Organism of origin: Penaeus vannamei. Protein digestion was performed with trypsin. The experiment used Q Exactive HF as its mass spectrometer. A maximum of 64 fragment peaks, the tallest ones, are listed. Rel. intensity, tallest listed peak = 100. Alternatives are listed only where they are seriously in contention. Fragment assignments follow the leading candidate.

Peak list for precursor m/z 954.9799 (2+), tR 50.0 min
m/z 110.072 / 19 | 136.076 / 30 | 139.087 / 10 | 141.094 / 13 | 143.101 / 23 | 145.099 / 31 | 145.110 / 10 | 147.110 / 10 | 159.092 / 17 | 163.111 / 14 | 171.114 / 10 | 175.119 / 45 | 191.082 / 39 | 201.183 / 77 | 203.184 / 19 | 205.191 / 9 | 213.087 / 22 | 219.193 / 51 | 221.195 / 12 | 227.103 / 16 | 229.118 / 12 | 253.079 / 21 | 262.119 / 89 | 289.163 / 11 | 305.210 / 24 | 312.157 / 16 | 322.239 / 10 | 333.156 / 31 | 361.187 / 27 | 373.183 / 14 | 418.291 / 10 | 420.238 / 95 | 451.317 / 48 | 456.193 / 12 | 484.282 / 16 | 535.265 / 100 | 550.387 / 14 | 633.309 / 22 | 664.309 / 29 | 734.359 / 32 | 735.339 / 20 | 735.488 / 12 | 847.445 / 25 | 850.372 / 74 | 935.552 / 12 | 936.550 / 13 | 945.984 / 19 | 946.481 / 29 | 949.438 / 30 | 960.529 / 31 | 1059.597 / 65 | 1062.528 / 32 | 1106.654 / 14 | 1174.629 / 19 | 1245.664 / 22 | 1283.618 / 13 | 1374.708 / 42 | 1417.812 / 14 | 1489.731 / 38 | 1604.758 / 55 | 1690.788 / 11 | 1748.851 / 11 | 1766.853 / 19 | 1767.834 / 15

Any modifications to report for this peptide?
Yes. Modification(s): an iTRAQ 8-plex tag on the N-terminus.

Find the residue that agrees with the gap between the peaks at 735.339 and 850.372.
The gap comes to 115.033. The residue that fits is aspartate (D), residue mass 115.027.

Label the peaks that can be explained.
ion	m/z
y1+ +R	175.12
y5+	633.31
y6+ +T	734.36
y7+ +L	847.45
y8+ +L	960.53
y9+ +V	1059.60
y10+ +D	1174.63
y11+ +A	1245.66
y12+ +E	1374.71
y13+ +D	1489.73
b1+ +(itraq8)-D	420.24
b2+ +D	535.27
b3+ +E	664.31
b4+ +A	735.34
b5+ +D	850.37
b6+ +V	949.44
b7+ +L	1062.53
y3-NH3+	373.18
precursor-H2O++	945.98
precursor-NH3++	946.48
imm W	159.09

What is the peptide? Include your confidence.
1. (itraq8)-DDEADVLLTGWNTR (99%)